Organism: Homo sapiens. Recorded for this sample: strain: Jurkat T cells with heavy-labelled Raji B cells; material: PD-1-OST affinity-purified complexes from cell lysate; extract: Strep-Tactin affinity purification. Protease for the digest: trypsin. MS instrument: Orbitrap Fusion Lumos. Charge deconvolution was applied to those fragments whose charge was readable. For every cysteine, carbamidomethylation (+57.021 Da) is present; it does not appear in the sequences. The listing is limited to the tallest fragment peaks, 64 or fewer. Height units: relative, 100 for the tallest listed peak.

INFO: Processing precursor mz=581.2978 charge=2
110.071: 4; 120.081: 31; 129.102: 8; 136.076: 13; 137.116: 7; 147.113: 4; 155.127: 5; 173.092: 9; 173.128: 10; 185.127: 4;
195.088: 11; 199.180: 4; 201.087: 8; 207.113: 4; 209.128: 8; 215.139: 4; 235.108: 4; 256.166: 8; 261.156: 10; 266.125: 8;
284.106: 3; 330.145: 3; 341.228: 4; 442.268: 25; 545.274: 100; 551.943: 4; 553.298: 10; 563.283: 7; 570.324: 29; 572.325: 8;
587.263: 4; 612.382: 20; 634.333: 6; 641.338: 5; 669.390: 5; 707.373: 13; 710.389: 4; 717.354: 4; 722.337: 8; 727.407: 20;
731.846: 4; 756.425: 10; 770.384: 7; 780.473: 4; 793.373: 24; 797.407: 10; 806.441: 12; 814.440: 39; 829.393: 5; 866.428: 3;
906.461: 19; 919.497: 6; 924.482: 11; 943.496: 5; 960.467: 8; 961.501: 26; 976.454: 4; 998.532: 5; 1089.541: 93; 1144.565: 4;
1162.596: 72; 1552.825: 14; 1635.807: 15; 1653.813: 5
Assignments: 120.081 -> Imm-F, 137.116 -> y1-H2O, 155.127 -> y1, 173.092 -> a2, 201.087 -> b2, 330.145 -> b3-H2O, 341.228 -> y3, 612.382 -> y6, 710.389 -> y7-NH3, 727.407 -> y7, 797.407 -> y8-NH3, 814.440 -> y8, 943.496 -> y9-H2O, 961.501 -> y9
Sequence: EAFSDGITSVK[+8.0142] (prob. 99%)
Matched intensity: 22%
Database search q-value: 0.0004
Protein match: Asparagine synthetase [glutamine-hydrolyzing] (ASNS, P08243)
Neutral mass: 1160.581 Da
Order not fixed by the main ion series: E1-A2, G6-T8, S9-V10